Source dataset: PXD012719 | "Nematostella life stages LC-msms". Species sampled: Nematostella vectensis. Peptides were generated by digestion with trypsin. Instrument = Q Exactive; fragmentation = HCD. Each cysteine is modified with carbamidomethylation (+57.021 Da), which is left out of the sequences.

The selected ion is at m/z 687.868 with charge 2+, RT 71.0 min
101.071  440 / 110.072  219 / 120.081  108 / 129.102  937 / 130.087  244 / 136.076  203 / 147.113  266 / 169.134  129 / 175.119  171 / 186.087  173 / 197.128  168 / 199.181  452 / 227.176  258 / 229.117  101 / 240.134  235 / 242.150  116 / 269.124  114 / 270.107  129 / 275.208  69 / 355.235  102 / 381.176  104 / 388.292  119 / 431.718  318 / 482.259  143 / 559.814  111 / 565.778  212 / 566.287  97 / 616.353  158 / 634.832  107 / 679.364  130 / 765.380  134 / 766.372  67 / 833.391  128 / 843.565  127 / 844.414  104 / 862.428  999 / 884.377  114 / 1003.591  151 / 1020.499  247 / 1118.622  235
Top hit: LLQGTPPADFTSK
Confidence: confident
PTMs: none
Intensity explained: 63%
Bonds covered: 6 of 12
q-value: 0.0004
Protein match: Uncharacterized protein (NEMVEDRAFT_v1g202784, A7RVK8)
Protein positions: 89-101
Protein's organism: Nematostella vectensis
Observed mass: 1373.721 Da
Order not shown by the fragments: G4-T5, P7-D9, F10-S12
Ion assignments:
imm(Q): 101.071
imm(F): 120.081
y1-H2O: 129.102
y1-NH3: 130.087
y1: 147.113
QG internal: 186.087
a2: 199.181
b2: 227.176
LQ internal: 242.150
b3: 355.235
PPAD internal: 381.176
y8++: 431.718
y4: 482.259
y11-H2O++: 565.778
y7: 765.380
y8-H2O: 844.414
y8: 862.428
y10: 1020.499
Looks chimeric with: GSIDCTIQILKK, 2+, precursor 688.39. Ions: y2 275.208, y3 388.292, y7 843.565, y8 1003.591, y9 1118.622